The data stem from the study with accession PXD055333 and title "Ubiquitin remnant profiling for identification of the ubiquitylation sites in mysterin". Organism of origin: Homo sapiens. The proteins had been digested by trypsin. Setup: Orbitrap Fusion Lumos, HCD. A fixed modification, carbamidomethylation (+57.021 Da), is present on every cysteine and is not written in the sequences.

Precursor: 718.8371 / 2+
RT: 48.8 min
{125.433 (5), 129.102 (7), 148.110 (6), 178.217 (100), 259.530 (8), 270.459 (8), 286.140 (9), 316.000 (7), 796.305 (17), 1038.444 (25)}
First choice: VGELK[GG]DDDFER
How sure: 90%
Modified residues: a diglycine remnant of ubiquitin on K5
Molecular formula: C60H93N17O24
Theoretical neutral mass: 1435.6579 Da
Mass error: +1.2 ppm
Intensity explained: 30%
Bond coverage: 3 of 10
Source protein: Dual specificity mitogen-activated protein kinase kinase 2 (MAP2K2, P36507)
Location: 64-74
Taxon: Homo sapiens
Residues the ladder does not order: V1-E3, D6-R11
Interpreted peaks: 129.102 [a2], 286.140 [b3], 796.305 [y6], 1038.444 [y7]